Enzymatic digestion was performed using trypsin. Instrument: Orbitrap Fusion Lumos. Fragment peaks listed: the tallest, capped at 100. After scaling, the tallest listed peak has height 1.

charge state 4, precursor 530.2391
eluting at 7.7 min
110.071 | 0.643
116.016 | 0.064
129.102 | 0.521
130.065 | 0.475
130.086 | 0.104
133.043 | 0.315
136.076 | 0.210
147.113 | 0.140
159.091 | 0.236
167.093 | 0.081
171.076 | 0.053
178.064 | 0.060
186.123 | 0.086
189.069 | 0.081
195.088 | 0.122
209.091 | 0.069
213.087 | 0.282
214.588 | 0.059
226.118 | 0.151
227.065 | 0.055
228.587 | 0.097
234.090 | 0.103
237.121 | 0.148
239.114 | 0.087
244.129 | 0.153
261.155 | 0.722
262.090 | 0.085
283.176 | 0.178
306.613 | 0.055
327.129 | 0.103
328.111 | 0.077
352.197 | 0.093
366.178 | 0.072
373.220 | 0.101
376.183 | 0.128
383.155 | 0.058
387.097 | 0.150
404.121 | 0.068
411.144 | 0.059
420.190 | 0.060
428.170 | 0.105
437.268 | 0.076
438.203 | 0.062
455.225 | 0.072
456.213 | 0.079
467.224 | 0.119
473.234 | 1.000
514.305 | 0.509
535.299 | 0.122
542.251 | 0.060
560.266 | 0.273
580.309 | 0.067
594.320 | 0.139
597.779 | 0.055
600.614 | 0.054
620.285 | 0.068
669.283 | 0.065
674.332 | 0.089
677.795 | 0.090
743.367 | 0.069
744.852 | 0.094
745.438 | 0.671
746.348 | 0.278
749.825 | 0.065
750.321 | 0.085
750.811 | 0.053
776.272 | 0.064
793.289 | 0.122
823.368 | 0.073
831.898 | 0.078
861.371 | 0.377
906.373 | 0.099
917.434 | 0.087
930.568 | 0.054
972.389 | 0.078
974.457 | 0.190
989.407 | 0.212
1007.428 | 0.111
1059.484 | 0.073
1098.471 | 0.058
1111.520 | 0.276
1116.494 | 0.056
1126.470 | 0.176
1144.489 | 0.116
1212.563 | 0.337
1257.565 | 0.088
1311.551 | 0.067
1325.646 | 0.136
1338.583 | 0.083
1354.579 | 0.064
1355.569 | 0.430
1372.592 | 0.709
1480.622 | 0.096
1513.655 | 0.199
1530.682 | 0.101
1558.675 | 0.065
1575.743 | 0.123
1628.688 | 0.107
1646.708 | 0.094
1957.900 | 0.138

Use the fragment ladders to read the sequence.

Precursor m/z = 530.2391, charge = 4+, neutral mass = 2116.927 Da.

With water plus a proton (19.018) as the starting point, the y ladder from the C-terminus reads:
y1 147.113: +128.095 = K
y2 261.155: +114.042 = N
y3 376.183: +115.028 = D
y4 473.234: +97.051 = P
y5 560.266: +87.032 = S
y6 746.348: +186.082 = W
y7 861.371: +115.023 = D
y8 974.457: +113.086 = L/I
y9 1111.520: +137.063 = H
y10 1212.563: +101.043 = T
y11 1325.646: +113.083 = L/I
y13 1575.743: +250.097 = a mass that would fit S + Y
y(n) 1957.900: +382.157 = a gap of unknown composition
Remainder from the last y ion to MH+: 160.03 = C(+57.02)

From the N-terminus, the b series, with one proton (1.007) as its origin:
b(n) 793.289: +792.282 = a gap of unknown composition
b(n) 906.373: +113.084 = L/I
b(n) 1007.428: +101.055 = T
b(n) 1144.489: +137.061 = H
b(n) 1257.565: +113.076 = L/I
b(n) 1372.592: +115.027 = D
b(n) 1558.675: +186.083 = W

What the steps support is C(cam)<gap 382.157><gap 250.097>LTHLDWSPDNK; they leave the rest open. L stands for leucine or isoleucine, which have the same mass.

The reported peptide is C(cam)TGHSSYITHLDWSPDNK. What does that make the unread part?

TGHS accounts for the 382.157 gap (calc. 382.160).
SY accounts for the 250.097 gap (calc. 250.095).
The peptide's calculated mass is 2116.927 Da.

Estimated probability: 99%
Explained peaks: 147.113 = y1+, 261.155 = y2+, 376.183 = y3+, 473.234 = y4+, 237.121 = y4++, 560.266 = y5+, 746.348 = y6+, 861.371 = y7+, 974.457 = y8+, 1111.520 = y9+, 1212.563 = y10+, 1325.646 = y11+, 744.852 = y12++, 1575.743 = y13+, 831.898 = y14++, 600.614 = y15+++, 1957.900 = y17+, 228.587 = b4++, 793.289 = b7+, 906.373 = b8+, 1007.428 = b9+, 1144.489 = b10+, 1257.565 = b11+, 1372.592 = b12+, 1558.675 = b13+, 129.102 = y1-H2O+, 130.086 = y1-NH3+, 244.129 = y2-NH3+, 455.225 = y4-H2O+, 456.213 = y4-NH3+, 542.251 = y5-H2O+, 597.779 = y10-H2O++, 306.613 = b6-H2O++, 989.407 = b9-H2O+, 1126.470 = b10-H2O+, 620.285 = b11-H2O++, 1354.579 = b12-H2O+, 677.795 = b12-H2O++, 133.043 = a1+, 234.090 = a2+, 1116.494 = a10+, 1530.682 = a13+, 167.093 = internal GH-CO, 195.088 = internal GH, 213.087 = internal PD, 239.114 = internal TH, 327.129 = internal PDN, 352.197 = internal ITH, 366.178 = internal HLD, 467.224 = internal THLD, 110.071 = imm H, 136.076 = imm Y, 159.091 = imm W